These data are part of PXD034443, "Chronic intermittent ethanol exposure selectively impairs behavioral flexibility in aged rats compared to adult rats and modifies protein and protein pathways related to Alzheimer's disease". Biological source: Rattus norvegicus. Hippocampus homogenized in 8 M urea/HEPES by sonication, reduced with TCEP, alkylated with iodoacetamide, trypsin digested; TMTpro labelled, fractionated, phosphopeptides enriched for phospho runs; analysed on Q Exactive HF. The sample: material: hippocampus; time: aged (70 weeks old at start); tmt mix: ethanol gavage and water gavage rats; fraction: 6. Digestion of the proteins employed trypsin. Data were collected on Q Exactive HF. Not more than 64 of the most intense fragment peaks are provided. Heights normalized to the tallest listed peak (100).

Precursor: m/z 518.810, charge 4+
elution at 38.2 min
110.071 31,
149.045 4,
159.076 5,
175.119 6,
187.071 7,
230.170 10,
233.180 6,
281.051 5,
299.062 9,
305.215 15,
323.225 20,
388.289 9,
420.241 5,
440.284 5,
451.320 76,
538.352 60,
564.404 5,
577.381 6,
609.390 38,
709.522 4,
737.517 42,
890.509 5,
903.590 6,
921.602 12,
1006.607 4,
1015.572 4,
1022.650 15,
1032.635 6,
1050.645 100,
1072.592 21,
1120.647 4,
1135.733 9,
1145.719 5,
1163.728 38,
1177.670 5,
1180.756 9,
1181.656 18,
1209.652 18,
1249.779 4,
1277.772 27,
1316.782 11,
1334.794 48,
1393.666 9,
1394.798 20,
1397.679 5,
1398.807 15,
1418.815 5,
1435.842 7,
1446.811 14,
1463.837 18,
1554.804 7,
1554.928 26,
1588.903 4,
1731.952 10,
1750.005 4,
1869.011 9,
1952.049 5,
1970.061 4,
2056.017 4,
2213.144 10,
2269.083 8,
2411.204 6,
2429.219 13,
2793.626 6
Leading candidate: [TMTpro]-K[TMTpro]PSELNGEASK[TMTpro] - 0.99
Chemical formula: C72[13C]21H157N17[15N]6O28
Intensity explained: 60%
Bond coverage: 9 of 10
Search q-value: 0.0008
From protein: CD44 antigen (Cd44, P26051)
Organism: Rattus norvegicus
Peak annotations: {"1050.645": "b4", "451.320": "y1", "538.352": "y2", "1334.794": "b7", "737.517": "b1", "1163.728": "b5", "609.390": "y3", "1277.772": "b6", "1463.837": "b8", "1022.650": "a4", "305.215": "cleaved tag", "1446.811": "b8-NH3", "921.602": "b3", "1316.782": "b7-H2O", "1135.733": "a5", "1435.842": "a8", "187.071": "internal GE", "903.590": "b3-H2O", "1032.635": "b4-H2O", "159.076": "internal AS", "1145.719": "b5-H2O", "709.522": "a1", "1249.779": "a6"}